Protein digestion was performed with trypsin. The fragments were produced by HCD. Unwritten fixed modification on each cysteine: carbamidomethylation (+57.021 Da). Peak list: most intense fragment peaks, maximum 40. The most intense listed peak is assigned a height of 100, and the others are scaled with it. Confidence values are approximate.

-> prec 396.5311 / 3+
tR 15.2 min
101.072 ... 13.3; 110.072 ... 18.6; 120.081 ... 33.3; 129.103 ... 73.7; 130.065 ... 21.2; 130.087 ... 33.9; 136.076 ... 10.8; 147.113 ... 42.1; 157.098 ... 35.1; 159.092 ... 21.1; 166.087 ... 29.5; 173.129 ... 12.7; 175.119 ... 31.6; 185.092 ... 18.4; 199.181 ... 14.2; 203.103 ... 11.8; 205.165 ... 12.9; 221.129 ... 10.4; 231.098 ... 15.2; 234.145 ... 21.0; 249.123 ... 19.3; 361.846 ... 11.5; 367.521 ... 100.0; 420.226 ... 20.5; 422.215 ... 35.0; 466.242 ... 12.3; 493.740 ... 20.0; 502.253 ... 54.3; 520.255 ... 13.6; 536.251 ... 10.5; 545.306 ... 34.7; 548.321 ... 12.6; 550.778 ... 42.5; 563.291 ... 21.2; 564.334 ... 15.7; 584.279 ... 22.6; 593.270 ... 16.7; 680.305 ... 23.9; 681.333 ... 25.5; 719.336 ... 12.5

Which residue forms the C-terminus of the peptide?
Lysine [K].

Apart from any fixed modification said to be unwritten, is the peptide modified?
No, there is none to report.

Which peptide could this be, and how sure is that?
SPQRPSDWSK (confident, 99%)

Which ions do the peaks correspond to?
101.07  immonium Q
129.10  y1-H2O
130.09  y1-NH3
147.11  y1
157.10  a2
159.09  immonium W
185.09  b2
234.15  y2
367.52  y9+++
420.23  y3
493.74  y8-NH3++
502.25  y8++
550.78  y9++
681.33  int(PQRPSD)
719.34  y6